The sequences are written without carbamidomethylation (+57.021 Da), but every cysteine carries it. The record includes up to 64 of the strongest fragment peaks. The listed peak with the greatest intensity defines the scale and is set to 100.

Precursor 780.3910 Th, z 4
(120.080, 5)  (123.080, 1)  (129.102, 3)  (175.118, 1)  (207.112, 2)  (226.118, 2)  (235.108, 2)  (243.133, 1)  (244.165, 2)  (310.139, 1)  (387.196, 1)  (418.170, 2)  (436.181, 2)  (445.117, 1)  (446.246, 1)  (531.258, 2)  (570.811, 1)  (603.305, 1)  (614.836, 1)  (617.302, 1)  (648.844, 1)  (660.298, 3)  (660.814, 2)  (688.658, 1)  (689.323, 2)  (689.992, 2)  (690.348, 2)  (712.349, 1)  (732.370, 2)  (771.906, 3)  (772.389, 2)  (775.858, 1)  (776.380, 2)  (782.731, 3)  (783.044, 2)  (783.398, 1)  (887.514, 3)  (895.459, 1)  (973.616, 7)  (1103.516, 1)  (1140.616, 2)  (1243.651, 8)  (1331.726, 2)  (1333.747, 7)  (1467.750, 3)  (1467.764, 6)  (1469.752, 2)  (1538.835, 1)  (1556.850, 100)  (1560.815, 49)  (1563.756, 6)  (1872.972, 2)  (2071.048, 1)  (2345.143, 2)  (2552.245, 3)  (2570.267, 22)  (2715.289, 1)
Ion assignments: 2570.267 y(25); 1467.764 y(13); 120.080 imm(F); 660.298 b(13)-H2O 2+; 2552.245 y(25)-H2O; 129.102 y(1)-H2O; 244.165 y(2); 1140.616 y(10); 207.112 a(2); 418.170 b(4)-H2O; 2345.143 y(23); 531.258 b(5)-H2O; 436.181 b(4); 776.380 y(14)-NH3 2+; 235.108 b(2); 570.811 y(10) 2+; 775.858 b(16) 2+
Putative peptide: FSNSIPQPHAGNSAAATPTEPDLKDQVTPK
Confidence: 0.90
PTMs: none
Precursor error: -0.6 ppm
Share of listed intensity explained: 21%
Cleavages seen: 8 of 29
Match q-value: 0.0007
Protein match: 28S rRNA (cytosine-C(5))-methyltransferase (Nop2, Q922K7)
Location: 572-601
Taxon: Mus musculus
Measured neutral mass: 3117.535 Da

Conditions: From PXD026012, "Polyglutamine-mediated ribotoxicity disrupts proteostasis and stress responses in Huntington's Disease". Species listed for the study: Homo sapiens and Mus musculus. Conditions of this sample: method: HCD, Orbitrap MS/MS peak list (MaxQuant). Digestion of the proteins employed trypsin. The software merged each recognised isotope cluster into one peak at charge 1.